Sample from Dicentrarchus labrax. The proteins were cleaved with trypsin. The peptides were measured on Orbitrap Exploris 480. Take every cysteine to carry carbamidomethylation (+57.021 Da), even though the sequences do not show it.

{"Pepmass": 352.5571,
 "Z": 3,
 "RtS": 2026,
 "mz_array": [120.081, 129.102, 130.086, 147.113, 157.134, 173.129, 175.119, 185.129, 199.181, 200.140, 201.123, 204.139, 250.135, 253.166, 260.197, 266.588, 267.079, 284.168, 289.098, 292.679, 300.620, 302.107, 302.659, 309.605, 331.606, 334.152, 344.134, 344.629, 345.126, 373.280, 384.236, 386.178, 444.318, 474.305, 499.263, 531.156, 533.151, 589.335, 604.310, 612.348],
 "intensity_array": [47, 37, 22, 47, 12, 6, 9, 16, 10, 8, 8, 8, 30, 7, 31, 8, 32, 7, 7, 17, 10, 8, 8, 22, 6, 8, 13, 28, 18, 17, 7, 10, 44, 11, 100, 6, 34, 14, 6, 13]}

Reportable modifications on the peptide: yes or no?
No modification to report.

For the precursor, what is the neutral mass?
Subtract 1.00728 from the m/z and multiply the result by 3: 1054.649 Da.

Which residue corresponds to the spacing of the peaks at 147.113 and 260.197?
For a gap of 113.084, the match is leucine or isoleucine (L/I), with residue mass 113.084.

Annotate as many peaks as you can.
y1-18: 129.102
y1-17: 130.086
y1: 147.113
internal-IA-28: 157.134
internal-IA: 185.129
b4(2+): 250.135
b2-17: 253.166
y2: 260.197
y3: 373.280
b3: 384.236
internal-RND: 386.178
y4: 444.318
b4: 499.263
b5: 612.348

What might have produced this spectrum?
IRNDIALIK
Match confidence: firm, 99%

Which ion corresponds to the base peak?
Assignment for m/z 499.263: b4, i.e. the first 4 residues (IRND), charge 1+.